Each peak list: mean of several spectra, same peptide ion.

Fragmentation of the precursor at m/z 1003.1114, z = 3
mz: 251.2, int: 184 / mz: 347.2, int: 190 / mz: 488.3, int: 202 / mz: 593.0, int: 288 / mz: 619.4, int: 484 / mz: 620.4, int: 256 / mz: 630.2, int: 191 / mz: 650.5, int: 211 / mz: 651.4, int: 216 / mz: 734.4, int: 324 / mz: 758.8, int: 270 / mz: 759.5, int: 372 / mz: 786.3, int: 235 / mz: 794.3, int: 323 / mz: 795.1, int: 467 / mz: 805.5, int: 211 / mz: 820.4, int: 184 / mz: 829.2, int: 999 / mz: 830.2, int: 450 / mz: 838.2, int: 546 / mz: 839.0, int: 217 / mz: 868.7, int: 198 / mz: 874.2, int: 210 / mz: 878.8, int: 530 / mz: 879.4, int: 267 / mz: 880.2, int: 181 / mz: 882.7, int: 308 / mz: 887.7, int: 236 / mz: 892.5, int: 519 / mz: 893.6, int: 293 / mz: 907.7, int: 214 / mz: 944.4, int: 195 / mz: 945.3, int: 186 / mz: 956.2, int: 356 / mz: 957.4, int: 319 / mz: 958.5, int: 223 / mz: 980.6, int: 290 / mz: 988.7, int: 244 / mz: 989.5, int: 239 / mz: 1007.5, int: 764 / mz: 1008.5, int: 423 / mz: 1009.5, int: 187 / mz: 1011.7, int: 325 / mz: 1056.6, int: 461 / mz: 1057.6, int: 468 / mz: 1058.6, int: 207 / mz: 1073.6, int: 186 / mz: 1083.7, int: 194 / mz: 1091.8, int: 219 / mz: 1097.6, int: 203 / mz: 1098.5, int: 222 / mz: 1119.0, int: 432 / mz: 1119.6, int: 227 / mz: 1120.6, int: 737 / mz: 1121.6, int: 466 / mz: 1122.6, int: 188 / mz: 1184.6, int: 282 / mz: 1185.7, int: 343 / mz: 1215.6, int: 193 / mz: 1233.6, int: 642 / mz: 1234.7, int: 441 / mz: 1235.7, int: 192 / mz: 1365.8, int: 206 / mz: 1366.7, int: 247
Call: LHFHDC[Carbamidomethyl]FVQ[Deamidated]GC[Carbamidomethyl]DASVLIDSADGNTAEK, 99%
Modifications: carbamidomethylation on C6, deamidation on Q9 and carbamidomethylation on C11
Theoretical neutral mass: 3006.3124 Da
Order not fixed by the main ion series: L1-H2, F3-F7, G10-D12, S14-V15, G22-T24, E26-K27
Fragment assignments:
mz: 251.2, int: 184 b2 / mz: 347.2, int: 190 y3 / mz: 488.3, int: 202 ? / mz: 593.0, int: 288 ? / mz: 619.4, int: 484 y6 / mz: 620.4, int: 256 y6+i / mz: 630.2, int: 191 b16^3 / mz: 650.5, int: 211 ? / mz: 651.4, int: 216 ? / mz: 734.4, int: 324 y7 / mz: 758.8, int: 270 ? / mz: 759.5, int: 372 b12^2 / mz: 786.3, int: 235 ? / mz: 794.3, int: 323 ? / mz: 795.1, int: 467 b13^2 / mz: 805.5, int: 211 y8 / mz: 820.4, int: 184 ? / mz: 829.2, int: 999 ? / mz: 830.2, int: 450 ? / mz: 838.2, int: 546 ? / mz: 839.0, int: 217 ? / mz: 868.7, int: 198 ? / mz: 874.2, int: 210 ? / mz: 878.8, int: 530 ? / mz: 879.4, int: 267 ? / mz: 880.2, int: 181 ? / mz: 882.7, int: 308 ? / mz: 887.7, int: 236 ? / mz: 892.5, int: 519 y9 / mz: 893.6, int: 293 y9+i / mz: 907.7, int: 214 ? / mz: 944.4, int: 195 b16^2 / mz: 945.3, int: 186 ? / mz: 956.2, int: 356 ? / mz: 957.4, int: 319 b7 / mz: 958.5, int: 223 b7+i / mz: 980.6, int: 290 ? / mz: 988.7, int: 244 ? / mz: 989.5, int: 239 ? / mz: 1007.5, int: 764 y10 / mz: 1008.5, int: 423 y10+i / mz: 1009.5, int: 187 ? / mz: 1011.7, int: 325 ? / mz: 1056.6, int: 461 b8 / mz: 1057.6, int: 468 ? / mz: 1058.6, int: 207 ? / mz: 1073.6, int: 186 ? / mz: 1083.7, int: 194 ? / mz: 1091.8, int: 219 ? / mz: 1097.6, int: 203 ? / mz: 1098.5, int: 222 ? / mz: 1119.0, int: 432 ? / mz: 1119.6, int: 227 ? / mz: 1120.6, int: 737 y11 / mz: 1121.6, int: 466 y11+i / mz: 1122.6, int: 188 ? / mz: 1184.6, int: 282 ? / mz: 1185.7, int: 343 b9 / mz: 1215.6, int: 193 y12-H2O / mz: 1233.6, int: 642 y12 / mz: 1234.7, int: 441 y12+i / mz: 1235.7, int: 192 ? / mz: 1365.8, int: 206 ? / mz: 1366.7, int: 247 b25^2

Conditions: Sample species: Zea mays. The method of fragmentation was HCD. Fragment tolerance: 0.5 m/z.